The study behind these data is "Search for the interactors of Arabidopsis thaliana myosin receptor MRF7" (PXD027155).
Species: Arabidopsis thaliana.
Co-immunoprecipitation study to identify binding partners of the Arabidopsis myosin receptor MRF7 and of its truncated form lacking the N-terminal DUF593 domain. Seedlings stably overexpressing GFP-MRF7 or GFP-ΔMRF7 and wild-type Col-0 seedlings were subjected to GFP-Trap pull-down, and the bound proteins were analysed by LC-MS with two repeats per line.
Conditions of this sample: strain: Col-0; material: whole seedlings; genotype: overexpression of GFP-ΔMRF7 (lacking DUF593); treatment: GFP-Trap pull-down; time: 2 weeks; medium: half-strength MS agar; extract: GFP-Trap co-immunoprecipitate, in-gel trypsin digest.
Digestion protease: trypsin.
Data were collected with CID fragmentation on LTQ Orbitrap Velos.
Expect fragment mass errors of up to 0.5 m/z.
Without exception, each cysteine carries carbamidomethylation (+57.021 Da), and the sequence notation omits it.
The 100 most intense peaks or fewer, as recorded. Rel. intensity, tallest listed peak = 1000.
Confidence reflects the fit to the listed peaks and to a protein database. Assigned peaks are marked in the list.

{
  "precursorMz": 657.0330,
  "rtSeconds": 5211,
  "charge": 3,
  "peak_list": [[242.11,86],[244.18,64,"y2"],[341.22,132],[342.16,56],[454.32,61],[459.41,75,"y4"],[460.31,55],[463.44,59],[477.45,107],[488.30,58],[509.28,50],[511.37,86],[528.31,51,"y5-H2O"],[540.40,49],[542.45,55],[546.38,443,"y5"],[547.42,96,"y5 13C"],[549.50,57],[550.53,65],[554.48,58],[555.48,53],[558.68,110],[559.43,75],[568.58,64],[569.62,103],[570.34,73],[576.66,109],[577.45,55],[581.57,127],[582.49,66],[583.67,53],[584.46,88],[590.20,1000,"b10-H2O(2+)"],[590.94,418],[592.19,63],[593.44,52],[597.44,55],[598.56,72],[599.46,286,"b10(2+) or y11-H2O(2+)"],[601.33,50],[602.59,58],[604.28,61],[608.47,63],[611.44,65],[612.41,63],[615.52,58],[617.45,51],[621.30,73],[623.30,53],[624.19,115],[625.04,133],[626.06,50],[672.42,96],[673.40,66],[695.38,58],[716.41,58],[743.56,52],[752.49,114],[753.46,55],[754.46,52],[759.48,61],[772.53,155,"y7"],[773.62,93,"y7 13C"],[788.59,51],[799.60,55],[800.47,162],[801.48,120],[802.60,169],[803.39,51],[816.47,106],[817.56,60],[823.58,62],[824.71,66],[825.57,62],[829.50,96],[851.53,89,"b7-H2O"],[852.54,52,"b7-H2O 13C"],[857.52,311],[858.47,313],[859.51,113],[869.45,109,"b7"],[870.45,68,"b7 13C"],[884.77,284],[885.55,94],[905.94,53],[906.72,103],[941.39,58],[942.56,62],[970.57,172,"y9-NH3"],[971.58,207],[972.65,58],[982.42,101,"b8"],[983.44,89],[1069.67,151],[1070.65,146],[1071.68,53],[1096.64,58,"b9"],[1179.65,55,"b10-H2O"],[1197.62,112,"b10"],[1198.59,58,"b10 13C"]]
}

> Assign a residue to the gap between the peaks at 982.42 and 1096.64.
With a residue mass of 114.04, asparagine (N) matches the gap of 114.22.

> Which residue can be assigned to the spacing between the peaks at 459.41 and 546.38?
The interval measures 86.97 and matches serine (S), residue mass 87.03.

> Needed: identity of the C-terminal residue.
Residue: lysine (K).

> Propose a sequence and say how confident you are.
ASYLRYDLNTIISSKPK - confident, 99%